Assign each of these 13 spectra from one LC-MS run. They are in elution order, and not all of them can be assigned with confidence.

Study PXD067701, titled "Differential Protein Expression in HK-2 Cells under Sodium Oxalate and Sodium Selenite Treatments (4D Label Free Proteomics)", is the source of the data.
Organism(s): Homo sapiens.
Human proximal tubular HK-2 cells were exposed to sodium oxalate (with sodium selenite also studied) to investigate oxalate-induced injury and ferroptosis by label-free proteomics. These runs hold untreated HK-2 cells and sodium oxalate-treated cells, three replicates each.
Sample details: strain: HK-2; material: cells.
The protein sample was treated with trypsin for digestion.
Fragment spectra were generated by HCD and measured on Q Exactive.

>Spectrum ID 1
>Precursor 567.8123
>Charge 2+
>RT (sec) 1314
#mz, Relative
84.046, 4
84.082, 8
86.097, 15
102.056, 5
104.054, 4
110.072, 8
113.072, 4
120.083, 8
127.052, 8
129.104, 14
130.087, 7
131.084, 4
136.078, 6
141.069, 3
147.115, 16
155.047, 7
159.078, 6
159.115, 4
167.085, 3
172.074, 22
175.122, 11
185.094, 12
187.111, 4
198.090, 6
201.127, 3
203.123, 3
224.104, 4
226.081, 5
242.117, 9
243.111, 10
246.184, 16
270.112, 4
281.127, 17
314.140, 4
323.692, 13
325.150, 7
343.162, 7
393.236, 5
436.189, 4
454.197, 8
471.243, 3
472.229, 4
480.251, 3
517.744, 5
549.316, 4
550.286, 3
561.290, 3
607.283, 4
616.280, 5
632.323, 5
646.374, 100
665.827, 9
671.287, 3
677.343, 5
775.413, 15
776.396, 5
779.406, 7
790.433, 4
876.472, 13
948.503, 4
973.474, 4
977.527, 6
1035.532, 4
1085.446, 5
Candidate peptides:
* VSSALNLDTSK (75%)
Peak annotations: 84.082 (Imm-K-NH3), 86.097 (Imm-L/I), 129.104 (y1-H2O), 130.087 (y1-NH3), 147.115 (y1), 159.115 (a2), 187.111 (b2), 677.343 (y6), 790.433 (y7), 948.503 (y9), 1035.532 (y10)

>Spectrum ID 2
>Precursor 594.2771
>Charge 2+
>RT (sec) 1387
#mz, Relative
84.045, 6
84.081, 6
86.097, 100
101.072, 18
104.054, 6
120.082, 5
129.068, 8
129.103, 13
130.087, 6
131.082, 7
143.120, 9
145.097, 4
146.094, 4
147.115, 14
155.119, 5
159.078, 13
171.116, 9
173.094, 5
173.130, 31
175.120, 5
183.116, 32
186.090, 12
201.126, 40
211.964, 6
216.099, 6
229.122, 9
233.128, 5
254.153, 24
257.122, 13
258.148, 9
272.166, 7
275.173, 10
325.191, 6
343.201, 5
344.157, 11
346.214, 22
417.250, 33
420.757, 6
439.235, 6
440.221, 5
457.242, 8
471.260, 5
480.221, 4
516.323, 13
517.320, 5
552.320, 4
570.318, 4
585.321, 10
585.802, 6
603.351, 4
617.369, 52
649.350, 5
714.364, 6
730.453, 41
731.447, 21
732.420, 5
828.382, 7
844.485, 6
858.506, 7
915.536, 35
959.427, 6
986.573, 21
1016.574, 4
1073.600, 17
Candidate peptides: no confident match

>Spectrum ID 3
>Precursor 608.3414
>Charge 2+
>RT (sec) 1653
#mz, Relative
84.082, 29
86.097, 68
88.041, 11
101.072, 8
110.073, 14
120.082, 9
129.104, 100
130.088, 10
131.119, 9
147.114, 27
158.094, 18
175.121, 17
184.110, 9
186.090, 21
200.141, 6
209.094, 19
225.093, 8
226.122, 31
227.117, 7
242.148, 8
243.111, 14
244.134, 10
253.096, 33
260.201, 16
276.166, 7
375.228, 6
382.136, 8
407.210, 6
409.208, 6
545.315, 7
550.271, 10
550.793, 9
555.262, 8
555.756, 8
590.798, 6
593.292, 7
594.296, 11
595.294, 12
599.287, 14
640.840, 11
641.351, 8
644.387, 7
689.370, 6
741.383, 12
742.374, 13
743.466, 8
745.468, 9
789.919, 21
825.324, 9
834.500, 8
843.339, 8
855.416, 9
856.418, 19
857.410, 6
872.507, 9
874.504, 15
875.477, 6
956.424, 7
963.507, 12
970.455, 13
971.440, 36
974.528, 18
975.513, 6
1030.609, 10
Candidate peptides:
* LQGDLAVSGDIK (75%)
* NAGVEGSLIVEK (10%)
Peak annotations for the first candidate: 84.082 (Imm-K-NH3), 86.097 (Imm-L/I), 88.041 (Imm-D), 101.072 (Imm-Q), 129.104 (y1-H2O), 130.088 (y1-NH3), 147.114 (y1), 242.148 (b2), 260.201 (y2), 375.228 (y3), 974.528 (y10)

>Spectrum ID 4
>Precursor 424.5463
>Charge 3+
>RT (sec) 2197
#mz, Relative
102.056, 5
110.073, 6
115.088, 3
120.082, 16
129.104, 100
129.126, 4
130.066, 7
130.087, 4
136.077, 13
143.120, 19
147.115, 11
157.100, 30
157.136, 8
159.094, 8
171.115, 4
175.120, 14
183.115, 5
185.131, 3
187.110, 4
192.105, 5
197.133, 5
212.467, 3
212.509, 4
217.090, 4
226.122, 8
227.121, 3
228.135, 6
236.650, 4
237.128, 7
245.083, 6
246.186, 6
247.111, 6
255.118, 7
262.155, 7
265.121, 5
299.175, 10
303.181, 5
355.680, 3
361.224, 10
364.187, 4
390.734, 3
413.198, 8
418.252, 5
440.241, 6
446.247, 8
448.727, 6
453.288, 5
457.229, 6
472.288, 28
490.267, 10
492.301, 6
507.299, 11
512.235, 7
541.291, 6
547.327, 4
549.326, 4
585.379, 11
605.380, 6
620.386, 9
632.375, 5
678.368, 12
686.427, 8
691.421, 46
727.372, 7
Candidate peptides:
* NPFWWTHQR (90%)
Modified residues: none; Molecular formula: C61H78N18O13; Matched intensity: 14%; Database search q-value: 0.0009; Order not fixed by the main ion series: N1-F3
Peak annotations: 110.073 (Imm-H), 120.082 (Imm-F), 159.094 (Imm-W), 175.120 (y1), 303.181 (y2), 355.680 (y5-NH3++), 364.187 (y5++), 440.241 (y3), 457.229 (y6++), 541.291 (y4), 727.372 (y5)

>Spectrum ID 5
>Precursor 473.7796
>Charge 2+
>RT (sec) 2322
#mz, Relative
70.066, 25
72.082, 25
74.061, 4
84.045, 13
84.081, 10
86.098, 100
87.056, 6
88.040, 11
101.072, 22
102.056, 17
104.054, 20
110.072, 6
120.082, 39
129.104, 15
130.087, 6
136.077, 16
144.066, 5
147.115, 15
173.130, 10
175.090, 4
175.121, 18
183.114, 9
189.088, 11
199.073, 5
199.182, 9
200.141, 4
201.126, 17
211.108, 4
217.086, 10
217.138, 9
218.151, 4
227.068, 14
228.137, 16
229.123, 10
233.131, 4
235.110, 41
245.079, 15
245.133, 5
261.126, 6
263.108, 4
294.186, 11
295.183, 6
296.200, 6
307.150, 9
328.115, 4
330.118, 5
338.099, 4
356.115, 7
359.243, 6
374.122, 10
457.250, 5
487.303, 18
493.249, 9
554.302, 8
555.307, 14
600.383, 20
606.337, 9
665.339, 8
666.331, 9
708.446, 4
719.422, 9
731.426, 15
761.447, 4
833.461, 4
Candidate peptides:
* INILSVC(cam)K (95%)
Modified residues: carbamidomethylation on C7; Molecular formula: C41H75N11O12S; Matched intensity: 31%; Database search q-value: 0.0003; Order not fixed by the main ion series: S5-V6
Peak annotations: 72.082 (Imm-V), 84.081 (Imm-K-NH3), 86.098 (Imm-L/I), 87.056 (Imm-N), 129.104 (y1-H2O), 130.087 (y1-NH3), 147.115 (y1), 200.141 (a2), 211.108 (b2-NH3), 228.137 (b2), 307.150 (y2), 493.249 (y4), 606.337 (y5), 719.422 (y6), 833.461 (y7)

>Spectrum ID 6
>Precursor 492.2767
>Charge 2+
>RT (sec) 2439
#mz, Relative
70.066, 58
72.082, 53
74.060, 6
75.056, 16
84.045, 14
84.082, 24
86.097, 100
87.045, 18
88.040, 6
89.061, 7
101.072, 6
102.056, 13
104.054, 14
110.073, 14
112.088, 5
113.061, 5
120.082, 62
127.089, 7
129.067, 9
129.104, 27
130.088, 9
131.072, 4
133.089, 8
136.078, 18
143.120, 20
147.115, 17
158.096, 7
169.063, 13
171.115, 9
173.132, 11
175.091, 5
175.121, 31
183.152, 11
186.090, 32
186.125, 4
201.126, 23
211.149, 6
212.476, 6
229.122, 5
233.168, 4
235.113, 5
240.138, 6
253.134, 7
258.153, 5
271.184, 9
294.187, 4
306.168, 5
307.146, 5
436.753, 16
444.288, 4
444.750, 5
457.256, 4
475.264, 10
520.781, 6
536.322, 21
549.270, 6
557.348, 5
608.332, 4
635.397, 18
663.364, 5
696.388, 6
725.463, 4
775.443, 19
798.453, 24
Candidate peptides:
* GQYVTFLR (98%)
Modified residues: none; Molecular formula: C46H70N12O12; Matched intensity: 50%; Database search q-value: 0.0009; Order not fixed by the main ion series: G1-Q2, F6-L7
Peak annotations: 72.082 (Imm-V), 74.060 (Imm-T), 84.045 (Imm-Q-NH3), 86.097 (Imm-L/I), 101.072 (Imm-Q), 112.088 (Imm-R-NH3), 120.082 (Imm-F), 136.078 (Imm-Y), 158.096 (a2), 169.063 (b2-NH3), 173.132 (int VT-CO), 175.121 (y1), 186.090 (b2), 201.126 (int VT), 271.184 (y2-NH3), 536.322 (y4), 549.270 (b5), 635.397 (y5), 798.453 (y6)

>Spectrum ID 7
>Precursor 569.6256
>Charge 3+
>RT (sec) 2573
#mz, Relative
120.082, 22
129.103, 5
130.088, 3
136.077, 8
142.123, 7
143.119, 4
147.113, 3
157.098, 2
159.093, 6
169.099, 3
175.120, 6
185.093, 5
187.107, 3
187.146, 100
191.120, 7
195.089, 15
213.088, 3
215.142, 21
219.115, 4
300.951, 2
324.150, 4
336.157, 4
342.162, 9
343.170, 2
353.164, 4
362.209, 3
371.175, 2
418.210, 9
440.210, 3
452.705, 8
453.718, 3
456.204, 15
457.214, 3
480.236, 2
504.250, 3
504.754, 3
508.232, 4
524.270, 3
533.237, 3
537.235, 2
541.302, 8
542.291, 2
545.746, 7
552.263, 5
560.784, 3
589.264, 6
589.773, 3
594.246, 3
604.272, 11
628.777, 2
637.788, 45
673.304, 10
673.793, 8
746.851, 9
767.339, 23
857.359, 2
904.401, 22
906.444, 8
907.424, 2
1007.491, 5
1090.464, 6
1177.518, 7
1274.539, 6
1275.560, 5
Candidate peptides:
* NPDLFITGSYDHTVK (60%)
Peak annotations: 120.082 (Imm-F), 129.103 (y1-H2O), 130.088 (y1-NH3), 136.077 (Imm-Y), 147.113 (y1), 440.210 (b4), 453.718 (y8++), 504.250 (y9++), 504.754 (y9++ 13C), 552.263 (y10-NH3++), 560.784 (y10++), 906.444 (y8), 1007.491 (y9)

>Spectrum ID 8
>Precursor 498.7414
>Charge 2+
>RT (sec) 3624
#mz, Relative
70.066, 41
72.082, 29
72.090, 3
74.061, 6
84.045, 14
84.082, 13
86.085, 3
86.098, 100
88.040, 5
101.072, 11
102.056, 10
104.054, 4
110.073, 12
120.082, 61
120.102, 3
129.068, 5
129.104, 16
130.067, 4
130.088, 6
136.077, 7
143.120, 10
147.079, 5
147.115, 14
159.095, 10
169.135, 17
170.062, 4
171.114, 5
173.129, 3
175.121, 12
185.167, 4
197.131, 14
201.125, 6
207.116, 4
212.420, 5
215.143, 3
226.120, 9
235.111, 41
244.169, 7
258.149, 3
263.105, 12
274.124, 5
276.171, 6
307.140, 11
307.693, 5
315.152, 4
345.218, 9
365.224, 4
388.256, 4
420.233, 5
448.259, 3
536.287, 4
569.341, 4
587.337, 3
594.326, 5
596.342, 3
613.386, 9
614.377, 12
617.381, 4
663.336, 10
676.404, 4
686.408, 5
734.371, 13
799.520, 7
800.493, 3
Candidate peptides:
* DFAGWLC(cam)K (70%)
Peak annotations: 84.082 (Imm-K-NH3), 86.098 (Imm-L/I), 88.040 (a1), 101.072 (int AG-CO), 120.082 (Imm-F), 129.068 (int AG), 129.104 (y1-H2O), 130.088 (y1-NH3), 147.115 (y1), 159.095 (Imm-W), 235.111 (a2), 263.105 (b2), 274.124 (int LC(cam)), 420.233 (y3), 663.336 (y5), 734.371 (y6)

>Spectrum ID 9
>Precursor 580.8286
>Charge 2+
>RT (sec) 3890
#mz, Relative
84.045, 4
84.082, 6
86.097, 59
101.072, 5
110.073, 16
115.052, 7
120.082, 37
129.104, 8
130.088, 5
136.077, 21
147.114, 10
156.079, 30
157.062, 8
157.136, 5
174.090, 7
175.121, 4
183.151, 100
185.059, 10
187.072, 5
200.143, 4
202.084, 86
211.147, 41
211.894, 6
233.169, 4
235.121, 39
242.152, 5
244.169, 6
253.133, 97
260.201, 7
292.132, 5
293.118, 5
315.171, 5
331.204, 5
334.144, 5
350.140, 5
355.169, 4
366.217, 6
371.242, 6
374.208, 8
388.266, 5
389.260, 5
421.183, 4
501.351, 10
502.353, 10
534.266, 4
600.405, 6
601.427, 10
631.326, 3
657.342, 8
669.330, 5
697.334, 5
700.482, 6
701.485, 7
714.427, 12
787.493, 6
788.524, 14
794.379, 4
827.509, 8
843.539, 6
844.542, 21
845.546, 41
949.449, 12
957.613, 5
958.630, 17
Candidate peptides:
* DAFLAQALSPK (65%)
Peak annotations: 84.045 (Imm-Q-NH3), 84.082 (Imm-K-NH3), 86.097 (Imm-L/I), 101.072 (Imm-Q), 120.082 (Imm-F), 129.104 (y1-H2O), 130.088 (y1-NH3), 147.114 (y1), 187.072 (b2), 244.169 (y2), 331.204 (y3), 334.144 (b3), 714.427 (y7), 827.509 (y8)

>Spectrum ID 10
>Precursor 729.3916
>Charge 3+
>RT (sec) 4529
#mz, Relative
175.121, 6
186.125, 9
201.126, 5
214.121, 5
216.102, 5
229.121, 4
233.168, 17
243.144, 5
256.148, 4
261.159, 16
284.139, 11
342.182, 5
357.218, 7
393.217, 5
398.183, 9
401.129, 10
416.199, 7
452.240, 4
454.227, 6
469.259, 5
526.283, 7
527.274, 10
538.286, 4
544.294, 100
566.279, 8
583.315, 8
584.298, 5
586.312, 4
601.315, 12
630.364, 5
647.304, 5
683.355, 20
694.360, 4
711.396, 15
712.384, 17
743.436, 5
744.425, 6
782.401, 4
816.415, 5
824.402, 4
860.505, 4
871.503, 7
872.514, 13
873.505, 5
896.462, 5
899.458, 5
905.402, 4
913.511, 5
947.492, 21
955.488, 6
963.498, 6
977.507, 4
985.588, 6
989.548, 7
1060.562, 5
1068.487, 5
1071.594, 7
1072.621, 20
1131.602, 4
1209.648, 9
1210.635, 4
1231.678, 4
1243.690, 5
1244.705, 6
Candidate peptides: unidentified

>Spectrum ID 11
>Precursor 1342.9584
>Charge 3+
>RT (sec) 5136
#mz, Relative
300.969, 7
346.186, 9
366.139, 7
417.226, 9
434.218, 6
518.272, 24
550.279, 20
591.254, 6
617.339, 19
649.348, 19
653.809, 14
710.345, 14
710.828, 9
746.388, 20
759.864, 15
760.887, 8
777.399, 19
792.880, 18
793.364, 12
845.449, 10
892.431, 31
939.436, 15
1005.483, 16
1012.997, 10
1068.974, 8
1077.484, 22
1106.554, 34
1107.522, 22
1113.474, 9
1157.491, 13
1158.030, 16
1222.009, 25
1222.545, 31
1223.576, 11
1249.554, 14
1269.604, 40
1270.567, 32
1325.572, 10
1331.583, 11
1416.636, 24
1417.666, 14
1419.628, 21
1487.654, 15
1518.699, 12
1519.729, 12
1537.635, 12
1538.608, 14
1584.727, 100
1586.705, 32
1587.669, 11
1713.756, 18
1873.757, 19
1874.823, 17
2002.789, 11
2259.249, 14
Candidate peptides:
* GINQHVQN(deam)GYHGIVMNNFEC(cam)EPAFYTC(cam)VEVTAGNR (98%)
Modified residues: deamidation on N8, carbamidomethylation on C20 and carbamidomethylation on C27; Molecular formula: C173H256N50O56S3; Matched intensity: 58%; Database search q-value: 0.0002; Order not fixed by the main ion series: G1-H5, G9-H11, M15-N17, F18-E19, Y25-T26, G33-R35
Peak annotations: 346.186 (y3), 417.226 (y4), 518.272 (y5), 550.279 (b5), 617.339 (y6), 649.348 (b6), 653.809 (b12++), 710.345 (b13++), 746.388 (y7), 759.864 (b14++), 777.399 (b7), 792.880 (y14++), 845.449 (y8), 892.431 (b8), 939.436 (b17++), 1005.483 (y9), 1068.974 (b19-NH3++), 1077.484 (b19++), 1157.491 (b20++), 1222.009 (b21++), 1249.554 (b11), 1269.604 (y11), 1270.567 (b22++), 1416.636 (y12), 1584.727 (y14), 1713.756 (y15)

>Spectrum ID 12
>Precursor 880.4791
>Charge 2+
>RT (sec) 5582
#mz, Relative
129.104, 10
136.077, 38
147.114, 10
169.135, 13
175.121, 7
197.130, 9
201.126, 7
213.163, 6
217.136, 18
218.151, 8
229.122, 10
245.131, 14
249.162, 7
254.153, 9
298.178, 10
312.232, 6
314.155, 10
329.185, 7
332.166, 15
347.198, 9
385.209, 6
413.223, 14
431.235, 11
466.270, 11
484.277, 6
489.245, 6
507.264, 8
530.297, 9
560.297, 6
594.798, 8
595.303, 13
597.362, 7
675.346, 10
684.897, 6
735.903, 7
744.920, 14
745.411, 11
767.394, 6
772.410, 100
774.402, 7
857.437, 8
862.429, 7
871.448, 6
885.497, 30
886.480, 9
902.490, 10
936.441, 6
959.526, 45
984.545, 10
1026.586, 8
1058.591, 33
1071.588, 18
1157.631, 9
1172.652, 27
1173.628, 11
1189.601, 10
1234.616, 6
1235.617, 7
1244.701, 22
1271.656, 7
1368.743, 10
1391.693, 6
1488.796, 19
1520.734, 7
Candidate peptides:
* LDYPVTSVLPPASLC(cam)K (99%)
Modified residues: carbamidomethylation on C15; Molecular formula: C80H130N18O24S; Matched intensity: 44%; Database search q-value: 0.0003; Order not fixed by the main ion series: L1-D2, P4-V5, P11-A12, S13-C15
Peak annotations: 129.104 (y1-H2O), 136.077 (Imm-Y), 147.114 (y1), 201.126 (a2), 229.122 (b2), 298.178 (int PVT), 385.209 (int PVTS), 466.270 (int PPASL), 484.277 (y9-NH3++), 489.245 (y4-H2O), 507.264 (y4), 560.297 (y5-H2O), 597.362 (int PVTSVL), 675.346 (y6), 684.897 (y13++), 772.410 (y7), 857.437 (b8-H2O), 871.448 (precursor-H2O++), 885.497 (y8), 984.545 (y9), 1071.588 (y10), 1172.652 (y11), 1368.743 (y13)

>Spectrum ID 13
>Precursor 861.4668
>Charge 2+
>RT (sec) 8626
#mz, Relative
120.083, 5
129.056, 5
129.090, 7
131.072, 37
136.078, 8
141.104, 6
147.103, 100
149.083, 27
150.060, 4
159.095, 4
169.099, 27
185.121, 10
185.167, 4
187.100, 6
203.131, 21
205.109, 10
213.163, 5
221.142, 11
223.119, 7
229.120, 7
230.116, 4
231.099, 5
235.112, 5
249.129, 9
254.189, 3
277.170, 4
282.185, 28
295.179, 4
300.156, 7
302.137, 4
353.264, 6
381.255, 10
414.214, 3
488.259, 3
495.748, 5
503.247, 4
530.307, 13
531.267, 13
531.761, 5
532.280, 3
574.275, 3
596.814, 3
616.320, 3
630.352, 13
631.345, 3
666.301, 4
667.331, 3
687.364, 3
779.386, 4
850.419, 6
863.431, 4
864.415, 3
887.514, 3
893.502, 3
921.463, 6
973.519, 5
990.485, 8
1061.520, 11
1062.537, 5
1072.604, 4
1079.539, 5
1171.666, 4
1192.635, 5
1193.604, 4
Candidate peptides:
* YAIC(cam)SALAASALPALVM (90%)
Modified residues: carbamidomethylation on C4; Molecular formula: C77H128N18O22S2; Matched intensity: 15%; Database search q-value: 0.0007; Order not fixed by the main ion series: Y1-A2, I3-A6, S10-A11, P13-L15
Peak annotations: 136.078 (Imm-Y), 150.060 (y1), 235.112 (b2), 249.129 (y2), 530.307 (y5), 666.301 (b6), 779.386 (b7), 850.419 (b8), 921.463 (b9), 990.485 (b10-H2O), 1061.520 (b11-H2O), 1079.539 (b11)